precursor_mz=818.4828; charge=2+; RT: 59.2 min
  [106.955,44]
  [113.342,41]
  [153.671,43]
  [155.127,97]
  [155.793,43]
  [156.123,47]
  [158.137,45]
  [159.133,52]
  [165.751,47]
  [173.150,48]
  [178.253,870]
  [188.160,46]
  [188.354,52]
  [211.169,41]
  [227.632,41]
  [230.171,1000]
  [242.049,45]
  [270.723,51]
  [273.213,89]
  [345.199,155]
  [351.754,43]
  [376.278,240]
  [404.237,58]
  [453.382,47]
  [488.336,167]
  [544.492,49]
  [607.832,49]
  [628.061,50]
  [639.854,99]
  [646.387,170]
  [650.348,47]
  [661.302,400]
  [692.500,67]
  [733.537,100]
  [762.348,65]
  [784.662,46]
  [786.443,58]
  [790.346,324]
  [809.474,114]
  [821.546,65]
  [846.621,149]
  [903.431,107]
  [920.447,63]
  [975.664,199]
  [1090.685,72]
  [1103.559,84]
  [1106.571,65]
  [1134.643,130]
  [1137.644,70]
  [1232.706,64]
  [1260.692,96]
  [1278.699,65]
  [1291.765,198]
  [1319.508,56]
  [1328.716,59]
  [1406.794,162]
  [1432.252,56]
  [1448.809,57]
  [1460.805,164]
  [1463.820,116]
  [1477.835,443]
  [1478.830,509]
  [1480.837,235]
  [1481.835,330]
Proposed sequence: (tmt)-DSNDELK(tmt)K(tmt)
P(correct): 0.99
Modifications: a TMT 6/10/11-plex tag on the N-terminus, a TMT 6/10/11-plex tag on K7 and a TMT 6/10/11-plex tag on K8
Monoisotopic mass: 1634.9448 Da
Mass error: +3.8 ppm
Share of listed intensity explained: 42%
Bond coverage: 6 of 7
Source protein: Ribosome-recycling factor (frr, B8FRG2)
Position in protein: 134-141
Measured neutral mass: 1634.951 Da
Order not shown by the fragments: S2-N3
Ion assignments: 230.17: intact tag, 661.30: b_4, 790.35: b_5, 376.28: y_1, 975.66: y_4, 1291.77: y_7, 646.39: y_7 2+, 488.34: y_4 2+, 345.20: b_1, 846.62: y_3, 809.47: precursor-H2O 2+, 903.43: b_6, 733.54: y_2, 1260.69: b_7, 1090.69: y_5, 762.35: a_5, 404.24: a_2

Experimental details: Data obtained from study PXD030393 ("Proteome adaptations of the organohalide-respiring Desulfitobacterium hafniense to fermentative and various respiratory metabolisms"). The sample originates from Desulfitobacterium hafniense DCB-2. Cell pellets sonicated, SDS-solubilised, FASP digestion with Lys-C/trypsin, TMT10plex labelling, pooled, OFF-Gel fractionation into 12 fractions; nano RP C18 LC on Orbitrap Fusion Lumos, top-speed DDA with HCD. Experimental condition: strain: DCB-2; material: cells; extract: OFF-Gel peptide fraction; fraction: 02. Protease used: trypsin. Acquisition: HCD on Orbitrap Fusion Lumos.